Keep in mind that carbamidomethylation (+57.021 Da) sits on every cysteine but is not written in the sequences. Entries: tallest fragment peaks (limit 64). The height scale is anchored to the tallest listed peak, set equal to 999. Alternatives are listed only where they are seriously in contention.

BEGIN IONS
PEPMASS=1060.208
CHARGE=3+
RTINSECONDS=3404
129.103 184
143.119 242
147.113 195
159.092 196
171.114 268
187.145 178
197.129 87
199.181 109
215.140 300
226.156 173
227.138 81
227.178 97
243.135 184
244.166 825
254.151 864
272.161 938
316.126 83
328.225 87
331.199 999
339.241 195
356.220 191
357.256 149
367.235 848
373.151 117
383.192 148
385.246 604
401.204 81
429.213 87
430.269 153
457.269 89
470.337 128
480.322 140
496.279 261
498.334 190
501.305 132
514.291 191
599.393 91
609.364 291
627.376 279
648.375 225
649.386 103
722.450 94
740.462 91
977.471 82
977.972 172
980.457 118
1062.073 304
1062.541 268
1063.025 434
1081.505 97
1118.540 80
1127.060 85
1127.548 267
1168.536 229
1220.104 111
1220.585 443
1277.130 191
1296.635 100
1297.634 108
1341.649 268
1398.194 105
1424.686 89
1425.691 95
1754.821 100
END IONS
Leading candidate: GLTLIELWEGLTVDDVQKSTGCDFAVSPK, probability 99%
Calculated mass: 3177.5904 Da
Cleavages seen: 18 of 28
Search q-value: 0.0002
Protein: Succinyl-CoA:3-ketoacid coenzyme A transferase 1, mitochondrial (OXCT1, P55809)
Location: 483-511
Protein's organism: Homo sapiens
Precursor neutral mass: 3177.602 Da
Order taken from the database: G1-L2, W8-L11, T12-V16, G21-D23
Fragment matches: 129.103 (y1-H2O) | 143.119 (a2) | 147.113 (y1) | 159.092 (imm. W) | 171.114 (b2) | 187.145 (internal LT-CO) | 197.129 (internal LT-H2O) | 199.181 (internal LI-CO) | 215.140 (internal LT) | 226.156 (y2-H2O) | 227.138 (y2-NH3) | 227.178 (internal LI) | 243.135 (internal IE) | 244.166 (y2) | 254.151 (b3-H2O) | 272.161 (b3) | 328.225 (internal LTL) | 331.199 (y3) | 356.220 (internal LIE) | 367.235 (b4-H2O) | 373.151 (internal WEG) | 385.246 (b4) | 401.204 (internal EGLT) | 429.213 (internal ELW) | 430.269 (y4) | 457.269 (internal TLIE) | 470.337 (a5) | 480.322 (b5-H2O) | 498.334 (b5) | 501.305 (y5) | 609.364 (b6-H2O) | 627.376 (b6) | 648.375 (y6) | 722.450 (b7-H2O) | 740.462 (b7) | 977.471 (y18 2+) | 977.972 (y18 2+ isotope) | 980.457 (y9) | 1081.505 (y10) | 1118.540 (y21-NH3 2+) | 1168.536 (y11) | 1296.635 (y12) | 1297.634 (y12 isotope) | 1424.686 (y13) | 1425.691 (y13 isotope)

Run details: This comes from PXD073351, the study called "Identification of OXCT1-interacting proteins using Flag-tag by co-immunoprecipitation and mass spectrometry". Species: Homo sapiens. The sample was digested using trypsin. Acquired on Q Exactive HF-X with HCD.